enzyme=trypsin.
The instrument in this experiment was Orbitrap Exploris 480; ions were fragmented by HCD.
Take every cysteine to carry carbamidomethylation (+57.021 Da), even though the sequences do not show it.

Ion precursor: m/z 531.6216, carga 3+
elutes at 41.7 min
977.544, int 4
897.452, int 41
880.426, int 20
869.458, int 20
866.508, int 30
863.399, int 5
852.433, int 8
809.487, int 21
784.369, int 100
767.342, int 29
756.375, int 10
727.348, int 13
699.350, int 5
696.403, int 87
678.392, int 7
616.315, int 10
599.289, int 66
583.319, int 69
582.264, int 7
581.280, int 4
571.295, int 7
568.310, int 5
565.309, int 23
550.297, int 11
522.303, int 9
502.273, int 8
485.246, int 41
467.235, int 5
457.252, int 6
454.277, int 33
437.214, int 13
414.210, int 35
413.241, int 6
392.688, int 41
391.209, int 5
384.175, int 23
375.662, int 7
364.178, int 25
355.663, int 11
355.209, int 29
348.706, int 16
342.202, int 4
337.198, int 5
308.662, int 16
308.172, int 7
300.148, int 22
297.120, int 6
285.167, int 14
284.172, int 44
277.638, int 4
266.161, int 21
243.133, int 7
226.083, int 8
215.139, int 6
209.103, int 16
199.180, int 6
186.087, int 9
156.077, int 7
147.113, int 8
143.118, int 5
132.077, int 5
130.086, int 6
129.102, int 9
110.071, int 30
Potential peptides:
  RQEANQGLIEVAHK (99%)
Calculated monoisotopic mass: 1591.8431 Da
Precursor mass error: -0.1 ppm
Matched intensity: 89%
Backbone bonds with an ion: 12 of 13
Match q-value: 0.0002
Observed mass: 1591.843 Da
Marked peaks: 110.071 imm. H; 129.102 y1-18; 130.086 y1-17; 147.113 y1; 186.087 internal-AN; 209.103 internal-AH; 215.139 internal-IE-28; 243.133 internal-IE; 266.161 y2-18; 284.172 y2; 285.167 b2; 300.148 b5^2; 308.172 internal-VAH; 337.198 y3-18; 342.202 internal-IEV; 348.706 y6^2; 355.209 y3; 355.663 b6-17^2; 364.178 b6^2; 384.175 b7-17^2; 392.688 b7^2; 413.241 internal-GLIE; 414.210 b3; 437.214 internal-EVAH; 454.277 y4; 457.252 a4; 467.235 b4-18; 485.246 b4; 565.309 y5-18; 571.295 a5; 581.280 b5-18; 582.264 b5-17; 583.319 y5; 599.289 b5; 678.392 y6-18; 696.403 y6; 699.350 a6; 727.348 b6; 756.375 a7; 767.342 b7-17; 784.369 b7; 809.487 y7; 866.508 y8; 869.458 a8; 880.426 b8-17; 897.452 b8; 977.544 y9-17